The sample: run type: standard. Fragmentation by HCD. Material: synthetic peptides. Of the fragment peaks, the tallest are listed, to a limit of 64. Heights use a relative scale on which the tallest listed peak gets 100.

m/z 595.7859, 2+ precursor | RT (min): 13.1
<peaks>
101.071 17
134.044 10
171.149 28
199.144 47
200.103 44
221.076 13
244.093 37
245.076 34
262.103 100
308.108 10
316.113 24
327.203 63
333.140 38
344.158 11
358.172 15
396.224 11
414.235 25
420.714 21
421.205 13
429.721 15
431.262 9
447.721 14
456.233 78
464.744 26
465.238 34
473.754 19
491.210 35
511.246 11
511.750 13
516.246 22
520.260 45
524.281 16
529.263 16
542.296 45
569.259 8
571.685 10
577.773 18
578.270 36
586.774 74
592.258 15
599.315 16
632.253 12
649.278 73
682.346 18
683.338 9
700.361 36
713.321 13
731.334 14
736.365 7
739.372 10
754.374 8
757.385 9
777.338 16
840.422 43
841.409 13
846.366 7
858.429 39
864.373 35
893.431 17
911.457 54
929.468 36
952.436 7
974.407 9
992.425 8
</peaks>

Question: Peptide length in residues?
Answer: It has 12 residues.

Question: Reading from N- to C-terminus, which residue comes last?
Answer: Aspartate, written D.

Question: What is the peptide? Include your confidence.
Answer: VVQSQGTGTAQD (prob. 99%)

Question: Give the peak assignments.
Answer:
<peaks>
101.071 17 imm(Q)
134.044 10 y1
171.149 28 a2
199.144 47 b2
200.103 44 internal-AQ
221.076 13 ?
244.093 37 y2-H2O
245.076 34 y2-NH3
262.103 100 y2
308.108 10 ?
316.113 24 y3-NH3
327.203 63 b3
333.140 38 y3
344.158 11 internal-QSQ
358.172 15 internal-GTAQ
396.224 11 b4-H2O
414.235 25 b4
420.714 21 ?
421.205 13 ?
429.721 15 ?
431.262 9 ?
447.721 14 ?
456.233 78 ?
464.744 26 ?
465.238 34 ?
473.754 19 ?
491.210 35 y5
511.246 11 ?
511.750 13 ?
516.246 22 ?
520.260 45 ?
524.281 16 b5-H2O
529.263 16 ?
542.296 45 b5
569.259 8 ?
571.685 10 ?
577.773 18 ?
578.270 36 ?
586.774 74 ?
592.258 15 y6
599.315 16 b6
632.253 12 y7-NH3
649.278 73 y7
682.346 18 b7-H2O
683.338 9 b7-NH3
700.361 36 b7
713.321 13 ?
731.334 14 ?
736.365 7 ?
739.372 10 b8-H2O
754.374 8 ?
757.385 9 b8
777.338 16 y8
840.422 43 b9-H2O
841.409 13 b9-NH3
846.366 7 y9-H2O
858.429 39 b9
864.373 35 y9
893.431 17 ?
911.457 54 b10-H2O
929.468 36 b10
952.436 7 ?
974.407 9 ?
992.425 8 y10
</peaks>

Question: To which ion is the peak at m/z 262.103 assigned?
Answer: m/z 262.103 corresponds to y2, i.e. the last 2 residues (QD), charge 1+.

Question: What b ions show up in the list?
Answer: b2, b3, b4, b5, b6, b7, b8, b9 and b10.